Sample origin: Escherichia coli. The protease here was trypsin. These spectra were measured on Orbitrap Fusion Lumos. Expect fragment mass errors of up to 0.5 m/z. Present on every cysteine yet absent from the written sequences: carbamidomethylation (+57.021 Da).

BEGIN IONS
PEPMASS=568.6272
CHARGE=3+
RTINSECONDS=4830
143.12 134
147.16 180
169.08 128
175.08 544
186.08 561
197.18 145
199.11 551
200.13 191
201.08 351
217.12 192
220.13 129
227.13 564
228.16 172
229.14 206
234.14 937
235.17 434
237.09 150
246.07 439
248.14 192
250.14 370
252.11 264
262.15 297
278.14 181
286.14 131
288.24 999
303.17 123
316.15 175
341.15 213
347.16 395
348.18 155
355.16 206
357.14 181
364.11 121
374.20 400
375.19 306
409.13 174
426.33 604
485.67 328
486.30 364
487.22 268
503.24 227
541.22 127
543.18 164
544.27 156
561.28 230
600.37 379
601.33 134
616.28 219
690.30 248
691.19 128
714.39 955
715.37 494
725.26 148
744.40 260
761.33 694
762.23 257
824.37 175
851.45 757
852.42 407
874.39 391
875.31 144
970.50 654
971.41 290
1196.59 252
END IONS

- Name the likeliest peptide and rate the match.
  1. MNYVPEPEKIEAGVK (confidence 0.95)

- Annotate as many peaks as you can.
  147.16 (y1); 229.14 (y2-NH3 or b2-NH3); 246.07 (y2 or b2); 252.11 (y5 2+); 286.14 (y3-NH3 or y8-H2O 3+); 303.17 (y3); 357.14 (y4-NH3); 374.20 (y4); 409.13 (b3); 485.67 (y9 2+); 503.24 (y5); 616.28 (y6); 744.40 (y7); 970.50 (y9); 971.41 (y9 M+1); 1196.59 (y11)

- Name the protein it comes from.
  Valine--pyruvate aminotransferase (avtA, P09053), residues 389 to 403.

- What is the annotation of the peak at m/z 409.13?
  m/z 409.13: b3, the first 3 residues (MNY), charge 1+.